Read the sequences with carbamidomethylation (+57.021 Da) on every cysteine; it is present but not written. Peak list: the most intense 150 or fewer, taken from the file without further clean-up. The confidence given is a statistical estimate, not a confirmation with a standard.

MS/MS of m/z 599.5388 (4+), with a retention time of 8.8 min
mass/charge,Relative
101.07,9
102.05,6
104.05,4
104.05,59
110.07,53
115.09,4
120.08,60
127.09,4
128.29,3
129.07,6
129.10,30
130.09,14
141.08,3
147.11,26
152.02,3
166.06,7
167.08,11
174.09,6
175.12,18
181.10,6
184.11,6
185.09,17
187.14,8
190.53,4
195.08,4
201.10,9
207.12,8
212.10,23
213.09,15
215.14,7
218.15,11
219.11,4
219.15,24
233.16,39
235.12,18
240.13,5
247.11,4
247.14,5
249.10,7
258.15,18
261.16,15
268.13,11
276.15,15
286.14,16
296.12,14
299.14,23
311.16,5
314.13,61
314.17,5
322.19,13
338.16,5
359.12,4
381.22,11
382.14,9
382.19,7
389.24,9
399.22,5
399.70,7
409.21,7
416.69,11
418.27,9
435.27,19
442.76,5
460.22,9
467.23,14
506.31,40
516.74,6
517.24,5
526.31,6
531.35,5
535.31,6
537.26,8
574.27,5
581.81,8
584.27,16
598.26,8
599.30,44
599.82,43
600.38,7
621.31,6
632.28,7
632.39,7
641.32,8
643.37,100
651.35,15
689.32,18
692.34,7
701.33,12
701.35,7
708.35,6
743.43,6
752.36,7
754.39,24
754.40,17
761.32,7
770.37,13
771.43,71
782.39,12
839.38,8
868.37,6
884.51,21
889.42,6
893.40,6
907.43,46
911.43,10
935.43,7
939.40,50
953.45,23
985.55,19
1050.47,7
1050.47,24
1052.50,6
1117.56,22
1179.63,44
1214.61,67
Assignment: MPNSPAPHFAMPPIHEDHLEK 99%
Formula: C107H159N29O30S2; Calculated mass: 2394.1249 Da; Precursor neutral mass: 2394.126 Da; Order not shown by the fragments: M1-H8, F9-A10, P13-I14
Fragment matches: 102.05 (imm E), 104.05 (imm M), 110.07 (imm H), 120.08 (imm F), 129.10 (y1-H2O), 130.09 (y1-NH3), 147.11 (y1), 201.10 (a2), 258.15 (y2-H2O), 276.15 (y2), 299.14 (int PNS), 382.14 (int HED), 382.19 (int PHF), 389.24 (y3), 416.69 (b8 2+), 467.23 (int PNSPA), 516.74 (b10-H2O 2+), 517.24 (b10-NH3 2+), 526.31 (y4), 584.27 (int PHFAM), 621.31 (int PAPHFA), 641.32 (y5), 689.32 (int PPIHED), 752.36 (y6-H2O), 770.37 (y6), 782.39 (y13 2+), 889.42 (y7-H2O), 907.43 (y7), 935.43 (b17 2+), 1050.47 (b10), 1117.56 (y9), 1214.61 (y10)

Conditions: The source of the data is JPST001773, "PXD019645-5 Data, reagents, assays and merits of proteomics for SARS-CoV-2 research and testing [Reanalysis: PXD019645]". Proteolysis was carried out with trypsin. The measurements were made on Orbitrap Fusion Lumos.